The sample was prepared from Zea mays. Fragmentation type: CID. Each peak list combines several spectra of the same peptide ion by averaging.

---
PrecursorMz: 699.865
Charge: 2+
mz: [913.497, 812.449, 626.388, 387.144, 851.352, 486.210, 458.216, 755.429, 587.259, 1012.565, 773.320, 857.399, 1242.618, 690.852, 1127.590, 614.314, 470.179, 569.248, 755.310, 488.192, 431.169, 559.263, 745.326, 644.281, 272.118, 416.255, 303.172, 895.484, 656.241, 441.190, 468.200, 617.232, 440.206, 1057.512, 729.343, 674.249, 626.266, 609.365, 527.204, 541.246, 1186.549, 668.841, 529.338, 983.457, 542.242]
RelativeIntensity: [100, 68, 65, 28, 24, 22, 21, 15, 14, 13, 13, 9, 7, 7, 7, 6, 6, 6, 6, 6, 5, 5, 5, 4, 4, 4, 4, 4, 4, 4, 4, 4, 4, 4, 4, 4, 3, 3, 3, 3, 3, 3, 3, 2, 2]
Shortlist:
1. GVDDVTGEPLIQR, 0.99
Elemental formula: C59H99N17O22; Monoisotopic mass: 1397.7151 Da; Bonds covered: 10 of 12
Fragment annotation:
y(2)+ +QR	303.172
y(3)+ +I	416.255
y(4)+ +L	529.338
y(5)+ +P	626.388
y(6)+ +E	755.429
y(7)+ +G	812.449
y(8)+ +T	913.497
y(9)+ +V	1012.565
y(10)+ +D	1127.590
y(11)+ +D	1242.618
b(3)+ +GVD	272.118
b(4)+ +D	387.144
b(5)+ +V	486.210
b(6)+ +T	587.259
b(7)+ +G	644.281
b(8)+ +E	773.320
b(10)+ +PL	983.457
y(5)-NH3+	609.365
y(8)-H2O+	895.484
b(5)-H2O+	468.200
b(6)-H2O+	569.248
b(7)-H2O+	626.266
b(8)-H2O+	755.310
a(5)+	458.216
a(6)+	559.263
a(8)+	745.326
parent-H2O++	690.852
int(DDVT)	431.169